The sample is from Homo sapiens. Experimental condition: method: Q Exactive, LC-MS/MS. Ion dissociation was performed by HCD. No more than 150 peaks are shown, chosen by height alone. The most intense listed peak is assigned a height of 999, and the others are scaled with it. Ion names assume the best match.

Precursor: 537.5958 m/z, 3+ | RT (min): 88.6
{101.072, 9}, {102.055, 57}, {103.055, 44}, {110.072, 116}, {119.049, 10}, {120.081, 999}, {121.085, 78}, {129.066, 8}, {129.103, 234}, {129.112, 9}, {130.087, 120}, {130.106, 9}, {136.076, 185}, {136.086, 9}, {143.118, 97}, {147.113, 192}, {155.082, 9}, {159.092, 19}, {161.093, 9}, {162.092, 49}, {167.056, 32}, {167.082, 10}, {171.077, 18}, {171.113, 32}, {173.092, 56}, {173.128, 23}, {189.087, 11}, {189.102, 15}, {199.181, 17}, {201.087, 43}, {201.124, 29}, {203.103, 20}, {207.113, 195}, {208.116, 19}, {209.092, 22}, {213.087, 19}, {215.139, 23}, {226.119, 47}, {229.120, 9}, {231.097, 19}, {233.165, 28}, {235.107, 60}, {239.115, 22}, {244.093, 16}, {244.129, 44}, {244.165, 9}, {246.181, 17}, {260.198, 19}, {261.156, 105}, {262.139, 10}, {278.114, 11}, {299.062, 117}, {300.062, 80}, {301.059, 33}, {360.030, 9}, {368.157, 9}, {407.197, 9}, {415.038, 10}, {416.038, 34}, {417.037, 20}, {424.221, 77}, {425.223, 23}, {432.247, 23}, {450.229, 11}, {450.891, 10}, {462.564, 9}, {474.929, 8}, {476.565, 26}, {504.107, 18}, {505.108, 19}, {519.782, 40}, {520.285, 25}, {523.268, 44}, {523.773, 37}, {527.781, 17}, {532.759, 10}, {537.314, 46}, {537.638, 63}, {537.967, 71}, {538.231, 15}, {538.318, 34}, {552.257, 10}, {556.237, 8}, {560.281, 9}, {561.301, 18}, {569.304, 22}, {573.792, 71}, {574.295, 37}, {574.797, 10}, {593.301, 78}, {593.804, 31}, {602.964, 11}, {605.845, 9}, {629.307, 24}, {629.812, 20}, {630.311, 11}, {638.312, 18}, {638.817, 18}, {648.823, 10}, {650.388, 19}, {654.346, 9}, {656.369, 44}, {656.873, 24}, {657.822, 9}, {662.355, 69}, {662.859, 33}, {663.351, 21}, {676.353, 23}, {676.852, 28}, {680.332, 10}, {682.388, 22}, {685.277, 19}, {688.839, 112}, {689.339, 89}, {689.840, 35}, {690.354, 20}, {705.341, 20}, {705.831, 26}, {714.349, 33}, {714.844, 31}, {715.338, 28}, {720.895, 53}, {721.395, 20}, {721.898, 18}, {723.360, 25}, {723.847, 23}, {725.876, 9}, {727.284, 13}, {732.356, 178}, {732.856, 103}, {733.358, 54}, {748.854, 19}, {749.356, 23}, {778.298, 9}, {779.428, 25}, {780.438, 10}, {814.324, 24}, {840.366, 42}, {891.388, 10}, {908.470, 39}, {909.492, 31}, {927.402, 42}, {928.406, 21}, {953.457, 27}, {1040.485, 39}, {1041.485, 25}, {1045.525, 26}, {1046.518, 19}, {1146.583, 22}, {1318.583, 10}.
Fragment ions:
* 147.11 = y1 +K
* 261.16 = y2 +N
* 424.22 = y3 +Y
* 650.39 = y5 +LL
* 779.43 = y6 +E
* 908.47 = y7 +E
* 1045.53 = y8 +H
* 523.27 = y8++
* 1146.58 = y9 +T
* 573.79 = y9++
* 638.31 = y10++ +E
* 688.84 = y11++ +T
* 732.36 = y12++ +S
* 235.11 = b2 +FS
* 129.10 = y1-H2O
* 130.09 = y1-NH3
* 244.13 = y2-NH3
* 407.20 = y3-NH3
* 629.31 = y10-H2O++
* 680.33 = y11-NH3++
* 723.36 = y12-H2O++
* 723.85 = y12-NH3++
* 814.32 = b7-H2O
* 207.11 = a2
* 161.09 = int(ST-CO)
* 171.08 = int(ST-H2O)
* 189.09 = int(ST)
* 203.10 = int(TE-CO)
* 213.09 = int(TE-H2O)
* 231.10 = int(TE)
* 239.12 = int(TH)
* 278.11 = int(YN)
* 368.16 = int(ETH)
* 102.06 = immonium E
* 110.07 = immonium H
* 120.08 = immonium F
* 136.08 = immonium Y
* 121.09 = immonium F M+1
* 130.11 = y1-H2O M+1
* 208.12 = a2 M+1
* 425.22 = y3 M+1
* 523.77 = y8++ M+1
* 574.30 = y9++ M+1
* 574.80 = y9++ M+2
* 629.81 = y10-H2O++ M+1
* 630.31 = y10-H2O++ M+2
* 638.82 = y10++ M+1
* 689.34 = y11++ M+1
* 689.84 = y11++ M+2
* 732.86 = y12++ M+1
* 733.36 = y12++ M+2
* 780.44 = y6 M+1
Assignment: FSTETHEELLYNK [99%]
Mods: none
Precursor mass error: +2.0 ppm
Explained intensity: 59%
Cleavages seen: 11 of 12
Protein: NADH dehydrogenase [ubiquinone] iron-sulfur protein 8, mitochondrial (NDUFS8, O00217)
Species: Homo sapiens
Stretches of unproven order: none